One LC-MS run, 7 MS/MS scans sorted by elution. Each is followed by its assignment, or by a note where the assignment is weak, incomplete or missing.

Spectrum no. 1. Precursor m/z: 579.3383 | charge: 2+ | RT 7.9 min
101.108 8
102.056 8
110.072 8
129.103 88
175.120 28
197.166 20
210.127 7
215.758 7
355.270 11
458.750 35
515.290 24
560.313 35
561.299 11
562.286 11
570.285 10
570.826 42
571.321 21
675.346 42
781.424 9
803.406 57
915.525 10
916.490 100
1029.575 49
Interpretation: KLLQDGKAER
Estimated confidence: 0.99
Modifications: none
Interpreted peaks: 101.108 [a1], 102.056 [immonium E], 175.120 [y1], 355.270 [b3], 458.750 [y8(2+)], 515.290 [y9(2+)], 560.313 [y5], 570.826 [precursor-NH3(2+)], 675.346 [y6], 803.406 [y7], 916.490 [y8], 1029.575 [y9]

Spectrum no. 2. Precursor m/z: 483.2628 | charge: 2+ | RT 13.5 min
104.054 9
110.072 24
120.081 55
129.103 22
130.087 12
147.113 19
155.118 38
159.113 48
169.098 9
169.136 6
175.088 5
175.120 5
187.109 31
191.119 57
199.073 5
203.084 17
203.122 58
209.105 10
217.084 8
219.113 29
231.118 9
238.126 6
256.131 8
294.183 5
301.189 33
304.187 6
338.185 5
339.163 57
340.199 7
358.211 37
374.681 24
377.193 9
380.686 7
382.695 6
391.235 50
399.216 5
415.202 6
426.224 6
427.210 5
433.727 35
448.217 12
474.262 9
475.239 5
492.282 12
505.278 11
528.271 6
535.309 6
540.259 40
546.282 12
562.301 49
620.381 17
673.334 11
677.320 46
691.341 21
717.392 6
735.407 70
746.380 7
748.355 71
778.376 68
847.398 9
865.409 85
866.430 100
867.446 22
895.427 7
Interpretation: VMDKTPFK
Estimated confidence: 0.99
Modifications: none
Interpreted peaks: 104.054 [immonium M], 120.081 [immonium F], 129.103 [y1-H2O], 130.087 [y1-NH3], 147.113 [y1], 203.122 [a2], 231.118 [b2], 294.183 [y2], 391.235 [y3], 433.727 [y7(2+)], 474.262 [precursor-H2O(2+)], 492.282 [y4], 620.381 [y5], 717.392 [y6-H2O], 735.407 [y6]

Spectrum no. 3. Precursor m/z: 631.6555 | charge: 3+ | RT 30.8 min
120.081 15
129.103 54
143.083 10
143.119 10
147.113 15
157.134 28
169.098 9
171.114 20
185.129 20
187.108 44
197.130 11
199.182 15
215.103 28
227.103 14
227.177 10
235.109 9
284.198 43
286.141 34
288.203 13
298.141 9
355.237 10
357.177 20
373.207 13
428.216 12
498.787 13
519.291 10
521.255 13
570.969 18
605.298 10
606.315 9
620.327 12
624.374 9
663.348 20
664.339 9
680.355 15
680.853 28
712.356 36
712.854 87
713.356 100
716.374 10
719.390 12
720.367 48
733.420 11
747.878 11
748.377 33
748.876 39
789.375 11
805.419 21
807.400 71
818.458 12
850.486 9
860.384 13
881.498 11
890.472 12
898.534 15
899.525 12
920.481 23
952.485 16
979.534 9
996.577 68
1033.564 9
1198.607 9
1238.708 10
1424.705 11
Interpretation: ALSENDMVLLSGGSSVGTR
Estimated confidence: 0.90
Modifications: none
Interpreted peaks: 157.134 [a2], 185.129 [b2], 519.291 [y5], 606.315 [y6], 663.348 [y7], 680.853 [y14-H2O(2+)], 720.367 [y8], 807.400 [y9], 860.384 [b8], 920.481 [y10], 1033.564 [y11]

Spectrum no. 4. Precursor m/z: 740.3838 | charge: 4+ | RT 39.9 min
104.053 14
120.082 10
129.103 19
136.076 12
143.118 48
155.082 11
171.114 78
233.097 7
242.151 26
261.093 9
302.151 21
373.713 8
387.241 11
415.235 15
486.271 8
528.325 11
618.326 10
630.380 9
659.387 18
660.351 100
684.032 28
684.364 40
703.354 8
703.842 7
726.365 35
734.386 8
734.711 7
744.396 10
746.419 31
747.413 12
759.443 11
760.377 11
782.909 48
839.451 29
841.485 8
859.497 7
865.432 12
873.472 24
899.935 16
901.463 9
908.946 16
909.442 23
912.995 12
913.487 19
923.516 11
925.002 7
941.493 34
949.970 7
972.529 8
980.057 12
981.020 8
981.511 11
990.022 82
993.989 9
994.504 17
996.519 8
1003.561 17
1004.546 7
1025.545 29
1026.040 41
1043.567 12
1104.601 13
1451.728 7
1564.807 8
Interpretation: MALYEIFHREDIPNSVAVNEAVELAK
Estimated confidence: 0.60
Next best: another sequence or form, 0.40
Interpreted peaks: 104.053 [immonium M], 120.082 [immonium F], 129.103 [y1-H2O], 136.076 [immonium Y], 630.380 [y6], 703.354 [b6-H2O], 865.432 [b14(2+)], 873.472 [y8], 899.935 [b15-H2O(2+)], 908.946 [b15(2+)], 909.442 [b15(2+)+i], 949.970 [b16-NH3(2+)], 972.529 [y9], 993.989 [b17(2+)], 1025.545 [y10-H2O], 1043.567 [y10]

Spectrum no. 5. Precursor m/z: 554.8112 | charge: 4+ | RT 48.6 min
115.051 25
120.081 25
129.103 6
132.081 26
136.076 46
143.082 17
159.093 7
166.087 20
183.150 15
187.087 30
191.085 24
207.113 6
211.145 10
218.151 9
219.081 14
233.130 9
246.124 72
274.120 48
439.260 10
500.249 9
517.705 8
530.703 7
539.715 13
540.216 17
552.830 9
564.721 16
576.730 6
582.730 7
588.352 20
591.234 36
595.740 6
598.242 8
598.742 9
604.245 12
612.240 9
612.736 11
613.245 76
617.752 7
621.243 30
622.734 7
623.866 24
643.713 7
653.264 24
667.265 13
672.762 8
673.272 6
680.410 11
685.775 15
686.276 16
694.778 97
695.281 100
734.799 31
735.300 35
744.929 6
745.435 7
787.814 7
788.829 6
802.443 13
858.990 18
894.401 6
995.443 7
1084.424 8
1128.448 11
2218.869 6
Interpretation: SMAPIIDELAAEFAGRVKVAK
Estimated confidence: 0.90
Modifications: none
Interpreted peaks: 120.081 [immonium F], 129.103 [y1-H2O], 191.085 [a2], 218.151 [y2], 219.081 [b2], 500.249 [b5], 552.830 [y10(2+)], 588.352 [y11(2+)], 623.866 [y12(2+)], 680.410 [y13(2+)], 744.929 [y14(2+)], 745.435 [y14(2+)+i], 802.443 [y15(2+)], 858.990 [y16(2+)]

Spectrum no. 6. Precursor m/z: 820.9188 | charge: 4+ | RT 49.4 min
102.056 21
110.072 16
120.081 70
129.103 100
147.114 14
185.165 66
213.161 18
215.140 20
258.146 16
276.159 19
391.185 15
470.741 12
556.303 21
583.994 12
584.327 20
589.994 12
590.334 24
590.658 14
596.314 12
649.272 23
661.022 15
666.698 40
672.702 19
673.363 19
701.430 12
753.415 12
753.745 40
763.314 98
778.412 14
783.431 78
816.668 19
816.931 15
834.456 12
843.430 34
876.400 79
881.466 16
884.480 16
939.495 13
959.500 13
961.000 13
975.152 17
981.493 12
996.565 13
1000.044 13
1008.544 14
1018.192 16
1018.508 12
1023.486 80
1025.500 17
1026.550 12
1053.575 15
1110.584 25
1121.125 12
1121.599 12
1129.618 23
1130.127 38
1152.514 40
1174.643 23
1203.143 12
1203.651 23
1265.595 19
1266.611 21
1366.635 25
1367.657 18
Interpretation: LVKNFVETEDKLIHTFTLEFLNEEDEK
Estimated confidence: 0.90
Modifications: none
Interpreted peaks: 102.056 [immonium E], 110.072 [immonium H], 120.081 [immonium F], 129.103 [y1-H2O], 147.114 [y1], 185.165 [a2], 213.161 [b2], 215.140 [internal TL], 258.146 [y2-H2O], 276.159 [y2], 391.185 [y3], 556.303 [b14(3+)], 589.994 [b15(3+)], 590.334 [b15(3+)+i], 649.272 [y5], 672.702 [b17(3+)], 701.430 [b6], 753.415 [b19(3+)], 763.314 [y6], 816.668 [precursor-NH3(4+)], 876.400 [y7], 884.480 [b15(2+)], 1000.044 [b17-NH3(2+)], 1008.544 [b17(2+)], 1023.486 [y8], 1129.618 [b19(2+)], 1130.127 [b19(2+)+i], 1152.514 [y9], 1203.143 [b20(2+)], 1203.651 [b20(2+)+i], 1265.595 [y10], 1366.635 [y11]

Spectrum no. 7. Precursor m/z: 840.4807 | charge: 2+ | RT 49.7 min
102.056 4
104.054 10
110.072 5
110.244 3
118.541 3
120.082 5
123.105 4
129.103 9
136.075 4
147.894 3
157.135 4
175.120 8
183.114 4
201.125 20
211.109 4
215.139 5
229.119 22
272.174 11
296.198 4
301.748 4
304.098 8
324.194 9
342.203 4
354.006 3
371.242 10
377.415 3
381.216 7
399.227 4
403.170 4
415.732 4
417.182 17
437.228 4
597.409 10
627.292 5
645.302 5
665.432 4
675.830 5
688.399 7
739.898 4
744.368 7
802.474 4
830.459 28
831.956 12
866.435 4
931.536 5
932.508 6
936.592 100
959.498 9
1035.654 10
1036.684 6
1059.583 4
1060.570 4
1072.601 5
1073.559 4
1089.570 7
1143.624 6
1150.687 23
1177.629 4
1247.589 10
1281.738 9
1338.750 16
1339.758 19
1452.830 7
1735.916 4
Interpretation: EVLGMDVPLELIVPR
Estimated confidence: 0.99
Modifications: none
Interpreted peaks: 102.056 [a1], 104.054 [immonium M], 175.120 [y1], 201.125 [a2], 211.109 [b2-H2O], 229.119 [b2], 272.174 [y2], 304.098 [internal GMD], 324.194 [b3-H2O], 342.203 [b3], 371.242 [y3], 381.216 [b4-H2O], 399.227 [b4], 417.182 [internal LGMD], 597.409 [y5], 627.292 [b6-H2O], 645.302 [b6], 744.368 [b7], 831.956 [precursor-NH3(2+)], 936.592 [y8], 1035.654 [y9], 1150.687 [y10], 1281.738 [y11], 1338.750 [y12], 1339.758 [y12+i]

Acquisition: In terms of species, the sample is from Desulfofundulus sp. TPOSR. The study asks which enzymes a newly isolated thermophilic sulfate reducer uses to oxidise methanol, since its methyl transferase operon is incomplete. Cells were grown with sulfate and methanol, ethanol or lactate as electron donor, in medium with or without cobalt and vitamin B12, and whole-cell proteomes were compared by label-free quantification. Sample conditions: strain: TPOSR (DSM 110707); genome: GCF_011393055.1; material: cells; treatment: lactate (20 mM) as electron donor; time: mid-exponential phase. Proteins were cut into peptides with trypsin. Mass spectrometer: Orbitrap Exploris 480. Fragmentation method: HCD.